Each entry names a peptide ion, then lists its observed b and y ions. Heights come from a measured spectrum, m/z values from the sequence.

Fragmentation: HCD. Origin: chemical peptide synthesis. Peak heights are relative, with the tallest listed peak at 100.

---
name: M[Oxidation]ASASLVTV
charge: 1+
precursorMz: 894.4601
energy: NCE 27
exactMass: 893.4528
MZ: [219.080,219.134,306.112,318.202,377.149,431.286,464.181,577.265,589.356,676.333,777.381]
y: [31,6,15,4,29,1,35,80,2,100,31]
assignment: ["b2","y2","b3","y3","b4","y4","b5","b6","y6","b7","b8"]

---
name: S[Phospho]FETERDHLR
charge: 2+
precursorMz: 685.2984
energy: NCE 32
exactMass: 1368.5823
MZ: [175.119,288.203,348.699,413.220,425.262,463.744,528.265,540.289,601.799,945.335]
y: [56,10,27,7,100,29,17,5,71,5]
assignment: ["y1","y2","y5++","y6++","y3","y7++","y8++","y4","y9++","b7"]

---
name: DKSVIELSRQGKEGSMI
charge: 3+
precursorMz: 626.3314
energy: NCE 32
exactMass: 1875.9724
MZ: [132.102,244.129,263.142,272.160,331.161,350.174,430.230,536.238,543.314,546.777,603.319,607.330,664.333,667.840,671.378,672.356,721.355,724.382,735.899,764.410,773.917,785.440,817.433,849.413,873.446,1005.515,1092.547,1205.631,1334.673]
y: [11,35,8,1,15,1,8,2,3,5,12,1,2,22,3,3,3,47,1,2,32,5,100,2,3,2,5,3,3]
assignment: ["y1","b2","y2","b5++","b3","y3","b4","y5","b5","y10++","y11++","b11++","y6","y12++","b12++","b6","y7","y13++","b13++","b14++","y14++","b7","y15++","y8","b16++","y9","y10","y11","y12"]

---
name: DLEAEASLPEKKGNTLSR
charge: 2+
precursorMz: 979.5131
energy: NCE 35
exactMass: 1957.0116
MZ: [175.119,229.118,262.151,358.161,375.235,429.198,476.283,516.793,558.241,565.320,590.326,621.862,629.278,647.347,665.378,700.896,716.310,765.418,775.442,800.936,865.458,903.537,922.000,1032.580,1129.632,1242.716,1329.749,1400.786,1529.828]
y: [12,44,6,57,5,37,4,1,21,26,4,6,12,28,6,12,8,6,19,8,5,17,2,5,100,11,12,8,2]
assignment: ["y1","b2","y2","b3","y3","b4","y4","y9++","b5","y10++","y5","y11++","b6","y6","y12++","y13++","b7","y14++","y7","y15++","y16++","y8","y17++","y9","y10","y11","y12","y13","y14"]

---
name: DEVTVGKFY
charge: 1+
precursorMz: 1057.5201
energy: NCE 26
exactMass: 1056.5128
MZ: [245.077,329.150,344.145,445.193,457.245,514.266,544.261,601.283,613.334,714.382,729.378,813.451,876.446,942.493]
y: [8,8,12,28,19,41,11,11,16,18,11,8,100,6]
assignment: ["b2","y2","b3","b4","y3","y4","b5","b6","y5","y6","b7","y7","b8","y8"]

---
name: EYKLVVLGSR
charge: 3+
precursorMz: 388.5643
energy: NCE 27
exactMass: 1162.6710
MZ: [175.119,216.632,262.151,266.166,319.172,421.208,432.257,436.290,531.325,534.292,630.393,633.361,732.429,743.477]
y: [11,8,5,1,100,3,99,1,20,7,2,18,7,1]
assignment: ["y1","y4++","y2","y5++","y3","b3","y4","y8++","y5","b4","y6","b5","b6","y7"]

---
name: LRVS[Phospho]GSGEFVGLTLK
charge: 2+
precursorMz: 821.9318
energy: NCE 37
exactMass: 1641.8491
MZ: [147.113,260.197,270.192,361.245,474.329,531.350,777.487,866.377,1013.445,1107.604,1169.535]
y: [100,52,13,63,13,33,13,26,29,13,34]
assignment: ["y1","y2","b2","y3","y4","y5","y7","b8","b9","y11","b11"]

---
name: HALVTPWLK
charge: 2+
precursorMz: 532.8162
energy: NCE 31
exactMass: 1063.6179
MZ: [147.113,209.103,260.197,310.182,322.187,403.221,421.256,446.276,522.303,543.329,619.356,644.377,743.445,805.436,856.529,918.520,927.566]
y: [33,100,27,4,19,3,16,6,31,52,4,18,18,28,58,7,42]
assignment: ["y1","b2","y2","b6++","b3","b7++","b4","y3","b5","y4","b6","y5","y6","b7","y7","b8","y8"]

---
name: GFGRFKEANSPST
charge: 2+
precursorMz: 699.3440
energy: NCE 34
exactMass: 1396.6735
MZ: [120.066,205.097,207.098,304.150,347.195,391.182,411.716,418.220,447.235,504.257,505.225,547.773,565.288,576.262,596.299,639.815,693.383,822.426,833.400,893.463,1007.506,1094.538,1193.591]
y: [3,7,20,100,2,19,1,16,8,7,2,20,11,2,17,11,19,22,2,17,39,47,3]
assignment: ["y1","b2","y2","y3","b6++","y4","b7++","b4","b8++","b9++","y5","b10++","b5","y6","b11++","b12++","b6","b7","y8","b8","b9","b10","y11"]

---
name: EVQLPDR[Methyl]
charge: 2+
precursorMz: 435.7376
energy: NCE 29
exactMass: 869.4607
MZ: [189.135,229.118,304.162,357.177,401.214,514.298,642.357]
y: [21,5,3,6,100,40,41]
assignment: ["y1","b2","y2","b3","y3","y4","y5"]